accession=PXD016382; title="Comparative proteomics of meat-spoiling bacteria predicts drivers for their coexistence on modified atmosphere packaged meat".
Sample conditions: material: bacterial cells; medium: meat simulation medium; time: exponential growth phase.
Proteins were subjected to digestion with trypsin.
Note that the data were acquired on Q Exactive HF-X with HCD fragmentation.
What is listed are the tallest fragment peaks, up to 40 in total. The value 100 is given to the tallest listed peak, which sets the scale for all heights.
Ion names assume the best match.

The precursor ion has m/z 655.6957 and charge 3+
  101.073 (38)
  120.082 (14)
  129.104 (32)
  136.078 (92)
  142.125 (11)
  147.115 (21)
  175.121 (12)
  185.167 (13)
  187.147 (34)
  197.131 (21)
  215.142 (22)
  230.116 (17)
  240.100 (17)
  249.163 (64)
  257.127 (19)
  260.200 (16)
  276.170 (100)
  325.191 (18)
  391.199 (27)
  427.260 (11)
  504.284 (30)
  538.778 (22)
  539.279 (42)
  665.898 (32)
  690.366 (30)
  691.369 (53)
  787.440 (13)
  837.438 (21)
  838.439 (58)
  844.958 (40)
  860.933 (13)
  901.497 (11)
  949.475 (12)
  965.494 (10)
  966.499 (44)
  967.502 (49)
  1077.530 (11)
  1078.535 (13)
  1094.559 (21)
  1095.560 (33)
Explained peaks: 147.115 = y1 | 260.200 = y2 | 665.898 = y11(2+) | 787.440 = y13(2+) | 844.958 = y14(2+) | 901.497 = y15(2+) | 129.104 = y1-H2O | 249.163 = a2 | 136.078 = immonium Y
Assignment: YLDNEPVIIDRDYVLK
Estimated confidence: 0.90
Elemental formula: C90H141N21O28 | Monoisotopic mass: 1964.0255 Da | Error: +20.2 ppm | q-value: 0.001
Looks chimeric with: LTQQFWLDTR/2 at m/z 654.35, with 175.121 = y1 | 215.142 = b2 | 276.170 = y2 | 391.199 = y3 | 504.284 = y4 | 690.366 = y5 | 837.438 = y6 | 965.494 = y7